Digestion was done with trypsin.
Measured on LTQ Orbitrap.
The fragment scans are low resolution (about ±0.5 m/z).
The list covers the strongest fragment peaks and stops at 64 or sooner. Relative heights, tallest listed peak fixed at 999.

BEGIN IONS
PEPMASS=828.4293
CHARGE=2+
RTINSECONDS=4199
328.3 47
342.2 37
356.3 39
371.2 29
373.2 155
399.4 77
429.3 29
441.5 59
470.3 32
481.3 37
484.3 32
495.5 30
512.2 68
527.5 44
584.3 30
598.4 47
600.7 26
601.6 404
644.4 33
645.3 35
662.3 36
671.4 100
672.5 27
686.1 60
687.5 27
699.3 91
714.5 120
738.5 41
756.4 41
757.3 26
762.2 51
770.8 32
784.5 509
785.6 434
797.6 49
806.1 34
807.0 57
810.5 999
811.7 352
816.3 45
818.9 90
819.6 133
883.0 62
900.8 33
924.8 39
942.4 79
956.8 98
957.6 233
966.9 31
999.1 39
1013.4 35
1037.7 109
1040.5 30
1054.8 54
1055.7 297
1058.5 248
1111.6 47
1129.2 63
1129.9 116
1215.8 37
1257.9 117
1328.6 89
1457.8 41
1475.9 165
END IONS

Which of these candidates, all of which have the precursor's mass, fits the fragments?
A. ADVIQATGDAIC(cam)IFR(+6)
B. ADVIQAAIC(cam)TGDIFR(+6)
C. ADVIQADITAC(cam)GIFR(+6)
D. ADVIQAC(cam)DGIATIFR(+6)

Choice A, ADVIQATGDAIC(cam)IFR(+6). Matched b and y ions: 21 for A, 14 for B, 12 for C and 12 for D.

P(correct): 0.99
Peak labels:
* 328.3 = y2
* 399.4 = b4
* 441.5 = y3
* 527.5 = b5
* 598.4 = b6
* 601.6 = y4
* 671.4 = a7
* 686.1 = y12++
* 699.3 = b7
* 714.5 = y5
* 738.5 = b8-H2O
* 756.4 = b8
* 757.3 = b8 isotope
* 819.6 = precursor-H2O++
* 942.4 = b10
* 957.6 = y8
* 1037.7 = b11-H2O
* 1040.5 = y9-H2O
* 1055.7 = b11
* 1058.5 = y9
* 1111.6 = y10-H2O
* 1129.9 = y10
* 1215.8 = b12
* 1257.9 = y11
* 1328.6 = b13
* 1457.8 = b14-H2O
* 1475.9 = b14